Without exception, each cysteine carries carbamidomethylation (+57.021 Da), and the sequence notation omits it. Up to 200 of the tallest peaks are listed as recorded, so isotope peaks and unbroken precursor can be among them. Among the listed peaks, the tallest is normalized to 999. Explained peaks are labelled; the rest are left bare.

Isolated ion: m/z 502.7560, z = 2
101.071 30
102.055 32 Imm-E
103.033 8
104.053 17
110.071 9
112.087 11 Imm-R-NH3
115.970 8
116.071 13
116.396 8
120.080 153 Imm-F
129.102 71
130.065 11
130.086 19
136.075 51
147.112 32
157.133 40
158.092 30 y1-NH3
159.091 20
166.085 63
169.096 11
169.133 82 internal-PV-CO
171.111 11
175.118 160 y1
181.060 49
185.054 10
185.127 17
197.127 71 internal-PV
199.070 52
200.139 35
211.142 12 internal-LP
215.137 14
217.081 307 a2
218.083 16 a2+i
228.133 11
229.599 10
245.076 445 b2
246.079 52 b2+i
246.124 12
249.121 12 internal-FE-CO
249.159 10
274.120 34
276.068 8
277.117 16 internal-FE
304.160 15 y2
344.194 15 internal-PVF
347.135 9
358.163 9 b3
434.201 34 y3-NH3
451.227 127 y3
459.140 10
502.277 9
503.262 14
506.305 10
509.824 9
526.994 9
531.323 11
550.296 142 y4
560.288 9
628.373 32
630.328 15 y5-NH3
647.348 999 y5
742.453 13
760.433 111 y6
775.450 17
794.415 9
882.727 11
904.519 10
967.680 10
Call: DELPVFER
Posterior probability: 99%
Formula: C45H69N11O15 | Share of listed intensity explained: 77% | Backbone bonds with an ion: 6 of 7 | Measured neutral mass: 1003.497 Da | Order taken from the database: D1-E2

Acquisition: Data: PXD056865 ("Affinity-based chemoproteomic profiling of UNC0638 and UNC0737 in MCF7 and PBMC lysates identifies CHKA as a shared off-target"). Origin (species): Homo sapiens. Experimental condition: strain: peripheral blood mononuclear cells; material: whole cell lysate; extract: affinity pull-down on immobilised UNC0965 (biotinylated UNC0638). Proteolysis: trypsin. Data were collected on Q Exactive. Multiply charged fragments may be listed at their singly charged m/z, since the data were charge-deconvoluted.